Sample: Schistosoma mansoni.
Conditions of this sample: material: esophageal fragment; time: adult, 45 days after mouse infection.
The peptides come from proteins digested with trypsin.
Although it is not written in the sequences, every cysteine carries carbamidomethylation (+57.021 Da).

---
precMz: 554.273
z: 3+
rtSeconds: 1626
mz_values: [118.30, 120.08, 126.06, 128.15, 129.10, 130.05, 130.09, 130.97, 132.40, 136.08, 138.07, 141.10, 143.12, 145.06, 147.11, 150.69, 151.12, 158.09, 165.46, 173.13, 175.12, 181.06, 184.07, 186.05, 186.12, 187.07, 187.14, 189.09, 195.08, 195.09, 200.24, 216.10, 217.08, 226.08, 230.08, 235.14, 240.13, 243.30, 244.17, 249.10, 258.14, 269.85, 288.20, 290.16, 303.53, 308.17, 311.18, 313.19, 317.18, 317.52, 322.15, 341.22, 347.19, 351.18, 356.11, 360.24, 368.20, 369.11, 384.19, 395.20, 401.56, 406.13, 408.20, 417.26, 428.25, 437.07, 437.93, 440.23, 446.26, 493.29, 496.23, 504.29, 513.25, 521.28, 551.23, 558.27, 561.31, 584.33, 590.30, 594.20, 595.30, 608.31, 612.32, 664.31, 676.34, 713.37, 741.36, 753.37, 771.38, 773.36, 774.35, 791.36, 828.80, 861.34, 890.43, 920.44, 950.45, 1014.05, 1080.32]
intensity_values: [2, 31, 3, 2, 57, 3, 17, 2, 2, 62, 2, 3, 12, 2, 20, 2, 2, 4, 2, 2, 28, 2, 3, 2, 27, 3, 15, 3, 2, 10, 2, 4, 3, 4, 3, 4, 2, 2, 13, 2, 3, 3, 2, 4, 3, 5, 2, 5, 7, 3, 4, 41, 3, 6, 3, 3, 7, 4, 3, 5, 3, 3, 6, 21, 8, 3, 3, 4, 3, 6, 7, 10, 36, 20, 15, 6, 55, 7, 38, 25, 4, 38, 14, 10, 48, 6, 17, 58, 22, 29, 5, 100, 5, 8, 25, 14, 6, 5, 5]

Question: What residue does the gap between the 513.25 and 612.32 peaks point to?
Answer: With a residue mass of 99.07, valine (V) matches the gap of 99.07.

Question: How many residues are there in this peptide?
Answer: A total of 14 residues.

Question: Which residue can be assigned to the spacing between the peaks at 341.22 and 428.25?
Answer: The spacing of 87.03 matches serine (S), whose residue mass is 87.03.

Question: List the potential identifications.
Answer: QRNNVEFSEESPPK
Certainty: 90%

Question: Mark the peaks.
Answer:
imm(F)	120.08
y1-H2O	129.10
y1-NH3	130.09
y1	147.11
y2	244.17
y3	341.22
y4	428.25
b4-NH3	496.23
b4	513.25
a5	584.33
b5-NH3	595.30
b5	612.32
a6	713.37
b6	741.36
y7	773.36
y8	920.44

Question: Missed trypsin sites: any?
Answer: Missed after R2; count 1.

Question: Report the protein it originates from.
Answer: CD36-like class B scavenger receptor (Q304T1), residues 100 to 113 (not unique: other genes encoding it, 1).